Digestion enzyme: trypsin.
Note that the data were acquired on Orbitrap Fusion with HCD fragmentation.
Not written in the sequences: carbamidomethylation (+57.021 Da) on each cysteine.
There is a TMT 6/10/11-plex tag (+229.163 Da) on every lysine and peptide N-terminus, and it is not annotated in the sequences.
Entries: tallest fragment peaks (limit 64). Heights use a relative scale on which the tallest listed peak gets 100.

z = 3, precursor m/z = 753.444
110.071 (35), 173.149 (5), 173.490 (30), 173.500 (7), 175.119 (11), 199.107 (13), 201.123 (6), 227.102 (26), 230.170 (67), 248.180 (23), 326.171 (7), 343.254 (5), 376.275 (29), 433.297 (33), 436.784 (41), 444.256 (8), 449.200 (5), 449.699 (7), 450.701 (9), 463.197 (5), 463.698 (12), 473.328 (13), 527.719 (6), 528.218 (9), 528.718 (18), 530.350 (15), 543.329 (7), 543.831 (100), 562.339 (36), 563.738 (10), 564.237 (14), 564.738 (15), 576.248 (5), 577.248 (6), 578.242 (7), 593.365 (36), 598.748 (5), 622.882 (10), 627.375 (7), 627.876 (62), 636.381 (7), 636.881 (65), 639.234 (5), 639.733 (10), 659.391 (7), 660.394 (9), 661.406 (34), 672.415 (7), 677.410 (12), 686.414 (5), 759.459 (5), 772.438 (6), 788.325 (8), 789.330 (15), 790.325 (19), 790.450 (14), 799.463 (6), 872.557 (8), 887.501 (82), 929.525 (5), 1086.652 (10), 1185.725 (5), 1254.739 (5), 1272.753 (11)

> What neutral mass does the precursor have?
Computed: 2257.310 Da. Method: (m/z − 1.00728) × 3.

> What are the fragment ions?
376.275 y1, 433.297 y2, 562.339 y3, 661.406 y4, 790.450 y5, 887.501 y6, 444.256 y6++, 343.254 b1, 872.557 b4, 436.784 b4++, 1086.652 b6, 543.831 b6++, 1185.725 b7, 593.365 b7++, 1272.753 b8, 636.881 b8++, 686.414 b9++, 799.463 b11++, 772.438 y5-H2O, 1254.739 b8-H2O, 627.876 b8-H2O++, 677.410 b9-H2O++, 199.107 internal PE-CO, 227.102 internal PE, 326.171 internal VPE, 230.170 tag ion

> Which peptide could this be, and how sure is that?
IKGDVDVSVPEVEGK
Estimated probability: 99%

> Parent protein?
AHNAK nucleoprotein (AHNAK, A0ABB5UP96), residues 2585 to 2599; it is shared, with other genes numbering 11.

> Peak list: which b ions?
b1, b4, b6, b7, b8, b9 and b11.

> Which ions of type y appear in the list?
y1, y2, y3, y4, y5 and y6.